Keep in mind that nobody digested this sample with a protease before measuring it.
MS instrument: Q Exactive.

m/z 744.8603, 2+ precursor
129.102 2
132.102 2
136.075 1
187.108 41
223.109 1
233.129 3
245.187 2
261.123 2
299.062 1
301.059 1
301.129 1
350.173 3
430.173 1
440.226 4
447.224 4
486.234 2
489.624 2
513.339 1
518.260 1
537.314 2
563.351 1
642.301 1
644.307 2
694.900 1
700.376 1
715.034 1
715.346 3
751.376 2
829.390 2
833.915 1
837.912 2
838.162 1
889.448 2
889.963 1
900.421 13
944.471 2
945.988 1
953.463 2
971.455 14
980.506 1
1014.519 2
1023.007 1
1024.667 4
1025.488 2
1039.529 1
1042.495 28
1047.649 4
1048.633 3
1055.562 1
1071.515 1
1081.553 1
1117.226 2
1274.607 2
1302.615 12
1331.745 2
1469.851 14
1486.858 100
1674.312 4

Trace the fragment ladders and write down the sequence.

The uncharged mass of the precursor at m/z 744.8603 (2+) is 1487.706 Da.

y series, C-terminal residue first, counted from water plus a proton (19.018):
y2 187.108: +168.090 = a gap that fits A + P (order open)
y3 350.173: +163.065 = Y
y4 447.224: +97.051 = P
y5 518.260: +71.036 = A
Final y -> MH+: 970.45 = a stretch of undetermined residues

Reading from the N-terminal end, the b series starts at a proton (1.007):
b2 301.129: +300.122 = a gap that fits H + Y, or N + W (order open)
b3 430.173: +129.044 = E
b5 644.307: +214.134 = a gap that fits L/I + T (order open)
b6 715.346: +71.039 = A
b? 829.390: +114.044 = a mass that would fit N, or G + G
b? 900.421: +71.031 = A
b? 971.455: +71.034 = A
b? 1042.495: +71.040 = A
b? 1302.615: +260.120 = a gap that fits L/I + M(+15.99), or P + Y (order open)
MH+ - H2O - last b ion: 168.09 = a gap that fits A + P (order open)

These singly charged ions give only part of the sequence: <300.122>E<214.134>A<114.044>AAAPY<168.090>.

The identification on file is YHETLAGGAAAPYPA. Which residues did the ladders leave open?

The gap of 300.122 is YH, calculated 300.122.
The gap of 214.134 is TL, calculated 214.132.
The gap of 114.044 is GG, calculated 114.043.
The gap of 168.090 is PA, calculated 168.090.
Peptide mass: 1487.704 Da (calculated).

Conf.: 99%
Ions assigned:
ion	m/z
imm(Y)	136.075
y2	187.108
int(PY-CO)	233.129
int(PY)	261.123
b2	301.129
y3	350.173
b3	430.173
y4	447.224
b10^2+	486.234
y5	518.260
b5	644.307
b6	715.346
b8	829.390
b9	900.421
b10-H2O	953.463
b10	971.455
b11	1042.495
b13	1302.615